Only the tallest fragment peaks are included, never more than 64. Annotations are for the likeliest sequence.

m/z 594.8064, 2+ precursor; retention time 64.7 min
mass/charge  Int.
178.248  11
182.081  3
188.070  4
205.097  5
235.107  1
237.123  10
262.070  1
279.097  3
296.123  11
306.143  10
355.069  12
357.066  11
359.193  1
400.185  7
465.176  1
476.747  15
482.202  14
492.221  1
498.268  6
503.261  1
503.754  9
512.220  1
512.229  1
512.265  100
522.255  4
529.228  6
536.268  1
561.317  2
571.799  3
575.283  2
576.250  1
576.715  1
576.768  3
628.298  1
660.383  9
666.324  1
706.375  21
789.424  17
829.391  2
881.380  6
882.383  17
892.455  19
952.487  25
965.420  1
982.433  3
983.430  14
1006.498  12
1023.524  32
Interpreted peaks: 235.107 (internal-YA), 237.123 (y2), 400.185 (y3), 476.747 (b7++), 503.261 (b8-H2O++), 503.754 (b8-NH3++), 512.265 (b8++), 529.228 (y4), 561.317 (b4), 628.298 (y5), 660.383 (b5), 789.424 (b6), 952.487 (b7), 1006.498 (b8-NH3), 1023.524 (b8)
First choice: RLYQVEYAF
Certainty: 99%
Modified residues: none
Formula: C57H81N13O15
Calculated monoisotopic mass: 1187.5975 Da
Explained intensity: 56%
Backbone bonds with an ion: 5 of 8
Organism: Homo sapiens
Neutral mass: 1187.598 Da

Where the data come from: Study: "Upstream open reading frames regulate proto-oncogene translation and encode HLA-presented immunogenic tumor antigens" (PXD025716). The sample was sourced from Homo sapiens. Sample details: material: CD34-enriched hematopoietic progenitor cells from mobilized blood; clinical group: benign (no hematological malignancy); extract: HLA class I peptides (W6/32 immunoaffinity); method: nano-LC-MS/MS, Orbitrap Fusion Lumos, CID, positive. Note that the peptides were measured with no protease digestion. Method used for fragmentation: CID.